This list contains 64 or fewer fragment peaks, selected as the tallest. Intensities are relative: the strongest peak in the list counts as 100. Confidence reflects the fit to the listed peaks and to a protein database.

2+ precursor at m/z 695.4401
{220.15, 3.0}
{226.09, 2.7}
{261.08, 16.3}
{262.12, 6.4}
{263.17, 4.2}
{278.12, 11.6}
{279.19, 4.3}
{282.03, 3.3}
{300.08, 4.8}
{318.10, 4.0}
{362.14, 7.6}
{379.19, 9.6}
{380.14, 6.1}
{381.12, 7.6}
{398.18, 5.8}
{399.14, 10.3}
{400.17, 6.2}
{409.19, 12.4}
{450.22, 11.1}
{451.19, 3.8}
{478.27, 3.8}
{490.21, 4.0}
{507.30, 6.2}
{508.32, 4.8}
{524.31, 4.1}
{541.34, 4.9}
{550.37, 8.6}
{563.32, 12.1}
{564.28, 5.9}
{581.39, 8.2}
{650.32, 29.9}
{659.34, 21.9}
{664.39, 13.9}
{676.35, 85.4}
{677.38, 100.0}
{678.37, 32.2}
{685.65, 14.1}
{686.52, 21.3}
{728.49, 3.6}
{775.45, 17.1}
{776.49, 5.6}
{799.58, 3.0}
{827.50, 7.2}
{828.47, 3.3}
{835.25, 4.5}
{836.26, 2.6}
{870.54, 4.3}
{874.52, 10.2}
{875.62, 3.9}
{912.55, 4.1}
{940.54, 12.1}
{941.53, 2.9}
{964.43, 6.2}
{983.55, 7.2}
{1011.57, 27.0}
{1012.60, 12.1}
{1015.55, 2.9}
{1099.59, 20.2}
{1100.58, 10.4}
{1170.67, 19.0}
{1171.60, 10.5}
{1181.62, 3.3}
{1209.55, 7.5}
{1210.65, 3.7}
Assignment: GR[Label:13C(6)]APQVLVLAPTR[Label:13C(6)]
Conf.: 99%
Mods: a heavy SILAC label on R2 and a heavy SILAC label on R13; Monoisotopic mass: 1388.8655 Da; Precursor mass error: +0.1 ppm; Matched intensity: 37%; Neutral mass: 1388.866 Da
Ions assigned: 220.15 is b2 | 282.03 is y2 | 362.14 is y3-NH3 | 379.19 is y3 | 450.22 is y4 | 451.19 is y4 iso1 | 550.37 is y10++ | 563.32 is y5 | 564.28 is y5 iso1 | 686.52 is precursor-H2O++ | 728.49 is b7 | 775.45 is y7 | 776.49 is y7 iso1 | 827.50 is b8 | 828.47 is b8 iso1 | 874.52 is y8 | 875.62 is y8 iso1 | 912.55 is a9 | 940.54 is b9 | 941.53 is b9 iso1 | 983.55 is a10 | 1011.57 is b10 | 1012.60 is b10 iso1 | 1099.59 is y10 | 1100.58 is y10 iso1 | 1170.67 is y11 | 1171.60 is y11 iso1 | 1209.55 is b12 | 1210.65 is b12 iso1

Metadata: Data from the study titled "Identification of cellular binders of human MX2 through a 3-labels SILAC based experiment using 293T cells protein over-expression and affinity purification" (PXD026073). Taxon: Homo sapiens. Sample conditions: strain: 293T; material: cell lysate; extract: streptavidin affinity purification. Proteolysis was carried out with trypsin. Instrument = LTQ Orbitrap Velos. Fragment masses are of low resolution, good to about 0.5 m/z.